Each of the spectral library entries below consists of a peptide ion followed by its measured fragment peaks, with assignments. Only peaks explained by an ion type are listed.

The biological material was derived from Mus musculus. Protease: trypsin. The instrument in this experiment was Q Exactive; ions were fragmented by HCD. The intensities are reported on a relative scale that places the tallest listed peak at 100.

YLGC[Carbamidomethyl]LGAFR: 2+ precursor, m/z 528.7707
133.043	3	Imm-C(cam)
136.076	100	Imm-Y
175.120	7	y1
218.060	2	internal-GC[Carbamidomethyl]
242.151	3	internal-LGA
249.161	49	a2
277.156	7	b2
305.162	2	y2-NH3
331.145	2	internal-LGC[Carbamidomethyl]
334.177	3	b3
450.247	12	y4
563.332	11	y5
723.360	6	y6
780.385	75	y7
893.471	11	y8
Certainty: confident, 99%

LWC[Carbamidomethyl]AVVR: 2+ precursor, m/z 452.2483
159.091	12	Imm-W
175.119	14	y1
272.175	27	a2
300.170	12	b2
373.259	5	y3
387.192	6	y6-NH3²⁺
444.296	23	y4
604.324	100	y5
790.407	18	y6
Certainty: confident, 99%

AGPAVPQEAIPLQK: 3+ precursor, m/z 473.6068
130.087	18	y1-NH3
147.113	34	y1
226.119	43	b3
258.145	20	y2-NH3
269.161	13	a4
275.171	14	y2
297.157	24	b4
325.189	12	internal-VPQ
339.203	22	internal-PLQ
355.162	19	internal-PQE
368.230	18	a5
396.225	29	b5
426.200	14	internal-PQEA
485.310	100	y4
598.394	15	y5
669.433	13	y6
Certainty: confident, 99%

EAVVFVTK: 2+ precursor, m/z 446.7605
130.086	10	y1-NH3
147.113	25	y1
171.149	19	internal-VV-CO
173.092	27	a2
183.076	18	b2-H2O
199.144	12	internal-VV
201.087	20	b2
201.124	5	internal-VT
219.149	23	internal-VF-CO
230.150	17	y2-H2O
247.144	25	internal-VF
248.160	80	y2
282.144	16	b3-H2O
300.155	4	b3
329.219	4	y3-H2O
346.213	17	internal-VVF
347.229	37	y3
348.192	8	internal-FVT
381.212	14	b4-H2O
494.297	100	y4
593.365	69	y5
692.431	20	y6
763.472	4	y7
Certainty: confident, 99%